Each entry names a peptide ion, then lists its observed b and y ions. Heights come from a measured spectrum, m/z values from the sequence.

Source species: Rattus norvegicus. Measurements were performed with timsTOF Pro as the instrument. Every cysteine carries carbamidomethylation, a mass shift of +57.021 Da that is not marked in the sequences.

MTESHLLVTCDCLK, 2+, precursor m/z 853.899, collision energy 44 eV
260.197 89 y2
420.228 31 y3
535.254 76 y4
586.229 71 b5
695.285 56 y5
699.313 60 b6
796.333 69 y6
812.397 26 b7
895.401 51 y7
911.466 54 b8
1008.485 100 y8
1012.513 52 b9
1121.569 29 y9
1258.628 51 y10
1287.571 24 b11
1447.601 10 b12

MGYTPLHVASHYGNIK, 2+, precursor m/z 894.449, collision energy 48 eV
352.133 100 b3
431.261 89 y4
453.180 62 b4
594.325 84 y5
731.383 85 y6
800.376 55 b7
818.416 58 y7
889.453 74 y8
899.444 32 b8
988.521 67 y9
1335.717 31 y12
1357.636 65 b12
1436.765 55 y13

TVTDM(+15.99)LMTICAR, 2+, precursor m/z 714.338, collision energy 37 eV
406.187 51 y3
519.271 18 y4
564.233 63 b5
620.318 78 y5
677.317 77 b6
751.359 48 y6
808.358 42 b7
864.443 43 y7
1011.478 100 y8
1126.505 20 y9
1227.553 57 y10

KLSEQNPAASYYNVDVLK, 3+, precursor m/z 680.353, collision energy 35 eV
242.186 74 b2
507.269 69 y8++
687.404 30 y6
700.362 100 b6
797.415 39 b7
850.467 43 y7
868.452 17 b8
939.489 37 b9
946.973 35 b17++
1013.530 40 y8
1026.521 22 b10
1100.562 35 y9
1171.599 30 y10

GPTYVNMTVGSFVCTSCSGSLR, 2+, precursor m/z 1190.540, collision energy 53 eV
432.257 82 y4
518.261 36 b5
519.289 32 y5
632.304 74 b6
763.344 100 b7
864.392 76 b8
963.460 73 b9
1020.482 73 b10
1027.430 60 y9
1126.498 27 y10
1273.566 27 y11
1516.688 35 y14
1617.736 13 y15

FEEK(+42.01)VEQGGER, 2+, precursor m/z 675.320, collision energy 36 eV
277.118 28 b2
304.162 28 y2
361.183 23 y3
406.161 13 b3
418.204 50 y4
546.263 39 y5
576.266 39 b4
675.306 100 y6
675.335 26 b5
774.374 65 y7
804.377 19 b6
932.436 8 b7
944.480 46 y8
989.457 28 b8
1073.522 78 y9
1202.565 5 y10

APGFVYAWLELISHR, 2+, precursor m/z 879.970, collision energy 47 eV
399.210 88 y3
472.255 54 b5
512.294 61 y4
625.378 50 y5
706.356 32 b7
754.421 52 y6
867.505 58 y7
892.435 47 b8
1053.584 48 y8
1124.621 76 y9
1134.562 38 b10
1247.646 60 b11
1287.684 100 y10
1386.753 40 y11

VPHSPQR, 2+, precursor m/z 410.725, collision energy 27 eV
334.187 43 b3
400.230 50 y3
487.262 71 y4
624.321 100 y5
721.374 15 y6